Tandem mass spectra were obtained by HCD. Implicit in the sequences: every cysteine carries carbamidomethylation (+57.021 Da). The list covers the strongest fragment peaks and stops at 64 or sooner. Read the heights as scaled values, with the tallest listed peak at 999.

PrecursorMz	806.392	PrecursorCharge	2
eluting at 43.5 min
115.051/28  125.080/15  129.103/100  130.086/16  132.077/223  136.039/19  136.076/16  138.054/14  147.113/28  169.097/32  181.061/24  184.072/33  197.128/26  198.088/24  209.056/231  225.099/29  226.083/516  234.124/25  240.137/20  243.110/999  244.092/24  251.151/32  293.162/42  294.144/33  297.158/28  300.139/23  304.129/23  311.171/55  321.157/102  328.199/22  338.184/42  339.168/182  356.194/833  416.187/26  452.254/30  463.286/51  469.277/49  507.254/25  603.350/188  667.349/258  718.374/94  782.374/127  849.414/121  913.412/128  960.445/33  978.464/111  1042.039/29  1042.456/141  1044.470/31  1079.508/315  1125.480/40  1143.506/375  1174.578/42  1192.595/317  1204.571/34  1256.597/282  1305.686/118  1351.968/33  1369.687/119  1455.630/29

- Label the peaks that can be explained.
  {"243.110": "b2+", "356.194": "b3+", "226.083": "b2-NH3+", "1143.506": "y10+", "1192.595": "y11-CH4SO+", "1079.508": "y10-CH4SO+", "1256.597": "y11+", "667.349": "y6+", "603.350": "y6-CH4SO+", "339.168": "b3-NH3+", "1042.456": "y9+", "913.412": "y8+", "782.374": "y7+", "849.414": "y8-CH4SO+", "1369.687": "y12+", "978.464": "y9-CH4SO+", "129.103": "y1-H2O+", "718.374": "y7-CH4SO+", "463.286": "y4+", "469.277": "b4+", "338.184": "b3-H2O+", "1125.480": "y10-H2O+", "452.254": "b4-NH3+", "225.099": "b2-H2O+", "147.113": "y1+", "328.199": "a3+", "130.086": "y1-NH3+"}

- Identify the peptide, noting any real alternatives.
  NQILTEMDGM(ox)STKK
Conf.: 99%

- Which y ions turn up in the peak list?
  y1, y4, y6, y7, y8, y9, y10, y11 and y12.

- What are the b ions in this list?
  b2, b3 and b4.